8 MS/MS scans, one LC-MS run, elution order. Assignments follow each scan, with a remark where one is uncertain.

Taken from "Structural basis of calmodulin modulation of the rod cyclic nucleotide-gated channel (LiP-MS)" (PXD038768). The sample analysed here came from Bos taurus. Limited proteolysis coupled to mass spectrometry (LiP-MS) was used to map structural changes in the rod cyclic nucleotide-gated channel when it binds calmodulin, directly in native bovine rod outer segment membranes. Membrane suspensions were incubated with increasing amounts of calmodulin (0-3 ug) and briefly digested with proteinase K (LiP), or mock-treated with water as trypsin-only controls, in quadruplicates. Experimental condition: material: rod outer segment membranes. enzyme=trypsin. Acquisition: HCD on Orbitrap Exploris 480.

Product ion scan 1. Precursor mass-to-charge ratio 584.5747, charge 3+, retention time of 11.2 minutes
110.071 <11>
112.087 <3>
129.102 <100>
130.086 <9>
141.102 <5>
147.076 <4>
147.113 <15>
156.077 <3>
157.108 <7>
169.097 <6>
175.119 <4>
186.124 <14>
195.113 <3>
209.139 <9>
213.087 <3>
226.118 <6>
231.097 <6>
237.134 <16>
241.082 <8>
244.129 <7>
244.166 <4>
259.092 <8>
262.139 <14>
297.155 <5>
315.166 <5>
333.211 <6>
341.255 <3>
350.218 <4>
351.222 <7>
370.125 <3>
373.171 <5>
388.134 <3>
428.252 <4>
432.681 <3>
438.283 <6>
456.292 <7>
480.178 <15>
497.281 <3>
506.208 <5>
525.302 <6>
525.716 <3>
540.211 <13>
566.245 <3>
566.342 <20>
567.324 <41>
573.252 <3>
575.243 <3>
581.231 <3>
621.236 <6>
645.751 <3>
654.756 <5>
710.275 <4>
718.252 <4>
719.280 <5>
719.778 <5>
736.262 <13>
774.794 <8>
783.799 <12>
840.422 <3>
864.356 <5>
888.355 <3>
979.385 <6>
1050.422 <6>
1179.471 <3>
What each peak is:
- y1 +K, 147.113
- y2 +D, 262.139
- y4 +DE, 506.208
- y5 +D, 621.236
- y6 +D, 736.262
- y7 +K, 864.356
- y7(2+), 432.681
- y8 +D, 979.385
- y9 +A, 1050.422
- y9(2+), 525.716
- y10 +E, 1179.471
- y11(2+) +E, 654.756
- y12(2+) +E, 719.280
- y13(2+) +E, 783.799
- b2 +GK, 186.124
- b3 +E, 315.166
- b5 +EE, 573.252
- b8 +EAD, 888.355
- b10(2+) +KD, 566.245
- y1-H2O, 129.102
- y1-NH3, 130.086
- y2-H2O, 244.129
- y3-H2O, 373.171
- y6-H2O, 718.252
- y10-H2O(2+), 581.231
- y11-H2O(2+), 645.751
- y12-H2O(2+), 710.275
- y13-H2O(2+), 774.794
- b2-NH3, 169.097
- b3-H2O, 297.155
- internal EEE-H2O, 370.125
- internal EEE, 388.134
- y12(2+) M+1, 719.778
Possible sequences:
  GKEEEEADKDDDEDK | very strong, 99%
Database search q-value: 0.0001

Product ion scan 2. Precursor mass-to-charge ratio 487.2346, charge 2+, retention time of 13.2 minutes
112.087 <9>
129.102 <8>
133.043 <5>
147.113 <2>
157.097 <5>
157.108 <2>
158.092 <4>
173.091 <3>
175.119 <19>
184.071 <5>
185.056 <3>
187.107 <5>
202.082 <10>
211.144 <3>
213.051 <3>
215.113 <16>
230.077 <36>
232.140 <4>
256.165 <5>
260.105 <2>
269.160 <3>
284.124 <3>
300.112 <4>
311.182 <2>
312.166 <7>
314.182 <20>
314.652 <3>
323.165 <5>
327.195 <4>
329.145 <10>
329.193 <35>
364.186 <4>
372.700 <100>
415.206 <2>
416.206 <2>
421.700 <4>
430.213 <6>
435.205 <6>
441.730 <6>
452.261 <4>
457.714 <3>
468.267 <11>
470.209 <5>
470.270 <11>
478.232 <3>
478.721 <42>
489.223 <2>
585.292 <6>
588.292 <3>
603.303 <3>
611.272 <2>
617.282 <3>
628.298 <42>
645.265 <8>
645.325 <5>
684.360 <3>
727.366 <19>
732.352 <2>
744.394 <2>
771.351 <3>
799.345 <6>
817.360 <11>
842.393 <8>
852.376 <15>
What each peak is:
- y1 +R, 175.119
- y2 +G, 232.140
- y3 +P, 329.193
- y5 +C[+57.0215]R, 645.325
- y5(2+), 323.165
- y6 +V, 744.394
- y6(2+), 372.700
- y7(2+) +D, 430.213
- b2 +ND, 230.077
- b3 +V, 329.145
- b7, 799.345
- y1-H2O, 157.108
- y1-NH3, 158.092
- y2-NH3, 215.113
- y3-H2O, 311.182
- y3-NH3, 312.166
- y4-NH3, 468.267
- y5-NH3, 628.298
- y5-NH3(2+), 314.652
- y6-NH3, 727.366
- y6-NH3(2+), 364.186
- y7-NH3, 842.393
- y7-NH3(2+), 421.700
- b2-NH3, 213.051
- a2, 202.082
- a7, 771.351
- p-H2O(2+), 478.232
- p-NH3(2+), 478.721
- internal VC[+57.0215], 260.105
- internal VC[+57.0215]R, 416.206
- immonium R-NH3, 112.087
- immonium C(cam), 133.043
Possible sequences:
  NDVC[+57.0215]RPGR | very strong, 99%
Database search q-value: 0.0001

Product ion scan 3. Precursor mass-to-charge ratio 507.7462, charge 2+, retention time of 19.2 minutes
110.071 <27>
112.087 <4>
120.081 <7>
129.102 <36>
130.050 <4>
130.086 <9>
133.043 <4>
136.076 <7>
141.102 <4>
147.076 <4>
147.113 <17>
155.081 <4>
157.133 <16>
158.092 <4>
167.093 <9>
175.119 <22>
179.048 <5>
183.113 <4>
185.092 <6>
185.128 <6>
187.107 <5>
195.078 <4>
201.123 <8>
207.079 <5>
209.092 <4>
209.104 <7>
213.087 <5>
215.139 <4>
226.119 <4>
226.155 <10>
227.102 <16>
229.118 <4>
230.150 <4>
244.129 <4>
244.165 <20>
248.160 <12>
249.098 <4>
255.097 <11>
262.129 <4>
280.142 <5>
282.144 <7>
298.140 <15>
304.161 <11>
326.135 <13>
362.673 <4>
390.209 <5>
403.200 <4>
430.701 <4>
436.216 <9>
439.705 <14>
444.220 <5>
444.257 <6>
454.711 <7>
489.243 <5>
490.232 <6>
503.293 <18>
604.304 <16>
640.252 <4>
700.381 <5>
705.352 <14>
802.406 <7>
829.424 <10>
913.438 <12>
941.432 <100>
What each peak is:
- y1 +R, 175.119
- y2 +E, 304.161
- y5 +GKD, 604.304
- y1-NH3, 158.092
- a2, 155.081
- immonium R-NH3, 112.087
Possible sequences:
  [-17.0265]-QAEVGKDER | moderate, 70%

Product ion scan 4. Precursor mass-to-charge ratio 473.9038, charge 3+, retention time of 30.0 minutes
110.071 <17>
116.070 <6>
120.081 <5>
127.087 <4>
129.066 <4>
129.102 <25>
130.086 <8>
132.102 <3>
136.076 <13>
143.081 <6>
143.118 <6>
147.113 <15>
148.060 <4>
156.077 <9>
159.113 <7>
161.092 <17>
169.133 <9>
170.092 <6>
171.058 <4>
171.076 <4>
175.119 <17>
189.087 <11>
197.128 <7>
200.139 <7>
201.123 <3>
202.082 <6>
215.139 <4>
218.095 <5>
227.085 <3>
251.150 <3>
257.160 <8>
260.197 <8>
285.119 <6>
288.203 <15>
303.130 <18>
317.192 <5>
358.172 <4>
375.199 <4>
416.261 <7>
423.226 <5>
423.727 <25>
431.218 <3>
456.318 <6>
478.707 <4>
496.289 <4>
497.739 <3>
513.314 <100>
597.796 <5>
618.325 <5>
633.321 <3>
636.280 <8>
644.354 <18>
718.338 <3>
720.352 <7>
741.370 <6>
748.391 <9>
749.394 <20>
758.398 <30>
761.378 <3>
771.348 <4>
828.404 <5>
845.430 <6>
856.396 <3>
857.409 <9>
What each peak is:
- y1 +R, 175.119
- y2 +L, 288.203
- y5 +TED, 633.321
- y6 +S, 720.352
- y7 +H, 857.409
- y8(2+) +H, 497.739
- y10(2+) +SL, 597.796
- y11(3+) +P, 431.218
- b2 +AG, 129.066
- immonium H, 110.071
Possible sequences:
  AGPSLHHSTEDLR | strong, 90%
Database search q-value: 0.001

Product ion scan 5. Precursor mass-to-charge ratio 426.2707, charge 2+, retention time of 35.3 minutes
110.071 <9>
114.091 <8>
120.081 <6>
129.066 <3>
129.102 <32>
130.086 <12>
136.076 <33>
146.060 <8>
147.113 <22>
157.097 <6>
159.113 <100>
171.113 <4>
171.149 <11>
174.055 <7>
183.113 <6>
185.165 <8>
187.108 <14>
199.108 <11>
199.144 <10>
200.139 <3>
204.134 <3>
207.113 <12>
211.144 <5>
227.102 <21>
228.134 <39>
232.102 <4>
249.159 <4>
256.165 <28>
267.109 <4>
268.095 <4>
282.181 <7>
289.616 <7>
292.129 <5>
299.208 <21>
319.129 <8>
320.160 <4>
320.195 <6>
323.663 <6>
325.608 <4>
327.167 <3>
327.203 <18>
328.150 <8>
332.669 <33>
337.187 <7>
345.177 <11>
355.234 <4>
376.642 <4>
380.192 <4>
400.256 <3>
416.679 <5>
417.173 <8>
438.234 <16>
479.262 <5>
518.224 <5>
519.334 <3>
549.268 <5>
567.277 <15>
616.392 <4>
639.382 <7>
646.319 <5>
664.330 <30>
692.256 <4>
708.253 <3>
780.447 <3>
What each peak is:
- y1 +K, 147.113
- y5, 639.382
- y5(2+), 320.195
- b4, 479.262
- y1-H2O, 129.102
- y1-NH3, 130.086
- a2, 185.165
- immonium H, 110.071
Possible sequences:
  IVHEILK | strong, 85%
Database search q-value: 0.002

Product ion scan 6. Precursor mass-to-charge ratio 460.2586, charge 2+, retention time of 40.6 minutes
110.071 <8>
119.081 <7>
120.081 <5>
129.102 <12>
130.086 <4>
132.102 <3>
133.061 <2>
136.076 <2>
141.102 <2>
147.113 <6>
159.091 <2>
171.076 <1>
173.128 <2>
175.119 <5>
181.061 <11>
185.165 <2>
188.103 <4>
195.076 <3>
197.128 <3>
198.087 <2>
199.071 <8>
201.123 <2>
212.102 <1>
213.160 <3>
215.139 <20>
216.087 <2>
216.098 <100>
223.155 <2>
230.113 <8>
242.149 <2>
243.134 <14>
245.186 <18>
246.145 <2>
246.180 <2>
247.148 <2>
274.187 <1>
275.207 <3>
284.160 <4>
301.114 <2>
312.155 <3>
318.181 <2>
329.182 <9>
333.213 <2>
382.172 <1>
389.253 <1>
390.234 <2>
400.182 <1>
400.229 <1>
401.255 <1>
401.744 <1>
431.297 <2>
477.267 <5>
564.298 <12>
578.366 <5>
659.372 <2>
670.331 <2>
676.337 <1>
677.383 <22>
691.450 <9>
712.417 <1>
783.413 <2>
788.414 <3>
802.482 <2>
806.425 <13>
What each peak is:
- y1 +K, 147.113
- y2 +K, 275.207
- y3 +D, 390.234
- y4 +S, 477.267
- y5 +S, 564.298
- y6 +L, 677.383
- b2 +EI, 243.134
- y1-H2O, 129.102
- y1-NH3, 130.086
- y6-H2O, 659.372
- a2, 215.139
Possible sequences:
  EILSSDKK | moderate, 80%
  IELSSDKK | very weak, 15%
The order of two neighbouring residues is in doubt.

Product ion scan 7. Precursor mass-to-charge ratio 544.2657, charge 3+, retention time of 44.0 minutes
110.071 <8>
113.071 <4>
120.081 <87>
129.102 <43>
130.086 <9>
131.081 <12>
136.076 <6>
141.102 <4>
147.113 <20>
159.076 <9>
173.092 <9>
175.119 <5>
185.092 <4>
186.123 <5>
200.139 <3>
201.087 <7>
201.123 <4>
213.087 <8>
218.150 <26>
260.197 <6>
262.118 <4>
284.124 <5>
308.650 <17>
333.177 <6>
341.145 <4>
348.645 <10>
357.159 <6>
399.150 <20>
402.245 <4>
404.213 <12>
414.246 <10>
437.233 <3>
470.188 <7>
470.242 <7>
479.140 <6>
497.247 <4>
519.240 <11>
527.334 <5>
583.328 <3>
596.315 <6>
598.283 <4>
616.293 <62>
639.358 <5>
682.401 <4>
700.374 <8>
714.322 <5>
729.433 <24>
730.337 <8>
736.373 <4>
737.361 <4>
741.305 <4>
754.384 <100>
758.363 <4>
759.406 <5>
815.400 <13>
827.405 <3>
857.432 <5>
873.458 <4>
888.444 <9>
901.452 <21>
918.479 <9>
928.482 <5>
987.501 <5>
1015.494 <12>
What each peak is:
- y1 +K, 147.113
- y2 +A, 218.150
- y3 +D, 333.177
- y4 +A, 404.213
- y5 +D, 519.240
- y6 +P, 616.293
- y6(2+), 308.650
- y7 +N, 730.337
- b2 +GT, 159.076
- b4 +VR, 414.246
- b7 +PAG, 639.358
- b8 +D, 754.384
- b9 +F, 901.452
- b10 +N, 1015.494
- y1-H2O, 129.102
- y1-NH3, 130.086
- y2-H2O, 200.139
- y2-NH3, 201.123
- y6-H2O, 598.283
- y7-NH3(2+), 357.159
- b8-H2O, 736.373
- b8-NH3, 737.361
- a2, 131.081
- a9, 873.458
- a10, 987.501
- internal PD-CO, 185.092
- internal PD, 213.087
- internal FN, 262.118
- internal PDA, 284.124
- internal PAGD, 341.145
- internal PDAD, 399.150
- internal PDADA, 470.188
- immonium F, 120.081
Possible sequences:
  GTVRPAGDFNPDADAK | very strong, 99%
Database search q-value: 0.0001

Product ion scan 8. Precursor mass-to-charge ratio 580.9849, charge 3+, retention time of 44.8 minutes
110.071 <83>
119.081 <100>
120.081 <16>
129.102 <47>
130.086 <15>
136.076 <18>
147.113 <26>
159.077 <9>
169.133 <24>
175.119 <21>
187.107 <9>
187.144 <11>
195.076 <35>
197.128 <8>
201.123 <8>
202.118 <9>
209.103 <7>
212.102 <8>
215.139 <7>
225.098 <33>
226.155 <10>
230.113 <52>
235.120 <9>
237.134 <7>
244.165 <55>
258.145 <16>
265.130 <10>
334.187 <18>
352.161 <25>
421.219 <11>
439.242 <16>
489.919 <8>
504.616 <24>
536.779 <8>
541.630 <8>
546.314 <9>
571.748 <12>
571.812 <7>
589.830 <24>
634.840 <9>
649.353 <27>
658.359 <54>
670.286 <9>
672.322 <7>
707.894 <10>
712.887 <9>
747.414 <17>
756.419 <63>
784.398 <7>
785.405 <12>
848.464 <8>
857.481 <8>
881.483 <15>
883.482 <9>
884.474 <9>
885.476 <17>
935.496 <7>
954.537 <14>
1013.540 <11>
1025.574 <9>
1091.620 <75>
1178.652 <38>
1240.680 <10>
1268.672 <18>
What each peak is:
- y1 +K, 147.113
- y2 +P, 244.165
- y8, 881.483
- y10 +PL, 1091.620
- y10(2+), 546.314
- y11 +S, 1178.652
- y11(2+), 589.830
- y12(2+) +H, 658.359
- y13(2+) +V, 707.894
- y14(2+) +P, 756.419
- y14(3+), 504.616
- b2 +TQ, 230.113
- y1-H2O, 129.102
- y1-NH3, 130.086
- y2-H2O, 226.155
- y12-H2O(2+), 649.353
- y14-H2O(2+), 747.414
- b2-H2O, 212.102
- a2, 202.118
- internal SA, 159.077
- internal PV-CO, 169.133
- internal PV, 197.128
- internal HS, 225.098
- internal VH, 237.134
- internal PVH, 334.187
- internal PVHS, 421.219
- immonium H, 110.071
Possible sequences:
  TQPVHSPLPREPSAPK | very strong, 99%
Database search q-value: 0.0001